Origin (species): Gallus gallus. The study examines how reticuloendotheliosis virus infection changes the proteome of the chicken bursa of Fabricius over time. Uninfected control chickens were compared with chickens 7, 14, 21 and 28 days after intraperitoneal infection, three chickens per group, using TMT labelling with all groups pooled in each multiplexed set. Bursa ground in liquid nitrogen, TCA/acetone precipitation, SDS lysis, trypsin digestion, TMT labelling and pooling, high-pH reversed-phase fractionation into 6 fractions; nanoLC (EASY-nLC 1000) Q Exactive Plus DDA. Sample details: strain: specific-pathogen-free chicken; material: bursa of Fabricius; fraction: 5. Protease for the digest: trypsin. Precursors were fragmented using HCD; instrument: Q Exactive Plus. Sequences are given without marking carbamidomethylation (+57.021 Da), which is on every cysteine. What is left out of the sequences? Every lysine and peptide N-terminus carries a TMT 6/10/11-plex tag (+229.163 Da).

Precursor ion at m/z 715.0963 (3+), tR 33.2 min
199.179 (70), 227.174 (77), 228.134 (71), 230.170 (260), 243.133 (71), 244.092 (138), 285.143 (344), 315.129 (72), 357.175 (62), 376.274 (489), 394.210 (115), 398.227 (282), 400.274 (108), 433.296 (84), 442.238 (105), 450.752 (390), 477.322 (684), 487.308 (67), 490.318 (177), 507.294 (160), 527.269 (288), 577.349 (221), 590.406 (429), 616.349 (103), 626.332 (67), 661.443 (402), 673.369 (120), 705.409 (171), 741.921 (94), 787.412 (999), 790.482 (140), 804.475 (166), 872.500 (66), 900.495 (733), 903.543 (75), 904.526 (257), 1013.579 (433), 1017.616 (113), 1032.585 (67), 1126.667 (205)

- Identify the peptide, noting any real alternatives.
  AVSEGNLLLLNEALTK
Probability correct: 0.99

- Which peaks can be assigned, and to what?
  LL-28 internal 199.179, LL internal 227.174, NL internal 228.134, tag ion 230.170, NE internal 244.092, NEA internal 315.129, LNE internal 357.175, y1 376.274, b2 400.274, y2 477.322, b3 487.308, y3 590.406, b4 616.349, y4 661.443, b5 673.369, b6 787.412, y5 790.482, y14(2+) 872.500, b7 900.495, y6 904.526, b8 1013.579, y7 1017.616, b9 1126.667

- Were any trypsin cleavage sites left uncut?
  No missed cleavages.

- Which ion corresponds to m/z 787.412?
  You are looking at b6 at m/z 787.412, which corresponds to the first 6 residues (AVSEGN), charge 1+.

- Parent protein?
  PCI domain-containing protein 2 (PCID2, A0A8V0YWC4), residues 286 to 301.

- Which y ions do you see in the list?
  y1, y2, y3, y4, y5, y6, y7 and y14.